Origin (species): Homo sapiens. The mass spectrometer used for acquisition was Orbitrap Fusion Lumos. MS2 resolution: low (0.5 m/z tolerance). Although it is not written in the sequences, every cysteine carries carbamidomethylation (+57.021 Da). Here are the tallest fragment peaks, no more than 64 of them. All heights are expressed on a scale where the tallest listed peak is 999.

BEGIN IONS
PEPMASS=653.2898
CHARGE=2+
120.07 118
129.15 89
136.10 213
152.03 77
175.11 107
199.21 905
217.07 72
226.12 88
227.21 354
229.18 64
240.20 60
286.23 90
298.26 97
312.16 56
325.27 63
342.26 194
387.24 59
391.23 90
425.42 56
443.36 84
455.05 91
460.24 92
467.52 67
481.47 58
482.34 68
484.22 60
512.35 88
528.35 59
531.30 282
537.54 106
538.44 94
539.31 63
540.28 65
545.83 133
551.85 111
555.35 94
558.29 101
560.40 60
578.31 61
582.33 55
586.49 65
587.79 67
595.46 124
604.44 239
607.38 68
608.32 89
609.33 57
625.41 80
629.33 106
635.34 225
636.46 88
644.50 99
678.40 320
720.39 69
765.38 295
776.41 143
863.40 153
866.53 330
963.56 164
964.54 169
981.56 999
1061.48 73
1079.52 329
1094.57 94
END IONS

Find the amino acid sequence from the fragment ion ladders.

The precursor at m/z 653.2898, charge 2+, has a neutral mass of 1304.565 Da.

The y-ion series, read from the C-terminus, with a start of 19.018 (water plus a proton):
y1 175.11: +156.09 = R
y3 391.23: +216.12 = possibly D + T, or E + S
y? 558.29: +167.06 = residues not identified by this step
y? 629.33: +71.04 = A
y? 776.41: +147.08 = F
y? 863.40: +86.99 = S
y? 964.54: +101.14 = T
y? 1079.52: +114.98 = D
From the last y ion to the intact peptide (MH+): 226.05 = possibly E + P, or L/I + L/I

Start at 1.007 (a proton) and follow the b series from the N-terminus:
b2 227.21: +226.20 = possibly E + P, or L/I + L/I
b3 342.26: +115.05 = D
b4 443.36: +101.10 = T

From these steps alone: {226.20}DTSFA{167.06}{216.12}R.

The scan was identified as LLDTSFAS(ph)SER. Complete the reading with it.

The gap of 226.20 is LL, calculated 226.168.
The gap of 167.06 is S(ph), calculated 166.998.
The gap of 216.12 is SE, calculated 216.075.
Peptide mass: 1304.565 Da (calculated).

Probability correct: 85%
Close rivals: LLDTSFASS(ph)ER [15%]
Peaks accounted for (first sequence): 175.11 = y1 +R, 391.23 = y3 +SE, 558.29 = y4 +S(ph), 629.33 = y5 +A, 776.41 = y6 +F, 863.40 = y7 +S, 964.54 = y8 +T, 1079.52 = y9 +D, 227.21 = b2 +LL, 342.26 = b3 +D, 443.36 = b4 +T, 286.23 = y2-H2O, 460.24 = y4-H3PO4, 531.30 = y5-H3PO4, 678.40 = y6-H3PO4, 765.38 = y7-H3PO4, 866.53 = y8-H3PO4, 981.56 = y9-H3PO4, 1061.48 = y9-H2O, 1094.57 = y10-H3PO4, 587.79 = y10-H2O^2, 325.27 = b3-NH3, 425.42 = b4-H2O, 512.35 = b5-H2O, 199.21 = a2, 720.39 = a7, 604.44 = prec-H3PO4^2, 644.50 = prec-H2O^2, 120.07 = imm F